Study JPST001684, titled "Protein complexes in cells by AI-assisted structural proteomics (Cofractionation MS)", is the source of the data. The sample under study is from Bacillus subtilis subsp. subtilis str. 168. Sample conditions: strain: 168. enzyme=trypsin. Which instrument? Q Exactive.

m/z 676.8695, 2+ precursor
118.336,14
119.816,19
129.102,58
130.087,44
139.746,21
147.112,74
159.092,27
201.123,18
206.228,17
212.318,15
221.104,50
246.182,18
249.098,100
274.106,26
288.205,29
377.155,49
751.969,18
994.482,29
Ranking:
- (pyro)-QHQFNKVELVK (99%)
PTMs: cyclisation to pyroglutamate on the N-terminus
Molecular formula: C62H97N17O17
Monoisotopic mass: 1351.7248 Da
Matched intensity: 67%
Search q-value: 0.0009
Source protein: Serine--tRNA ligase (serS, P37464)
Protein positions: 278-288
Protein's organism: Bacillus subtilis
Observed mass: 1351.724 Da
Residues whose order the peaks leave open: Q1-H2, F4-E8
Peaks accounted for: 129.10: y1-H2O | 130.09: y1-NH3 | 147.11: y1 | 221.10: a2 | 246.18: y2 | 249.10: b2 | 377.16: b3 | 994.48: b8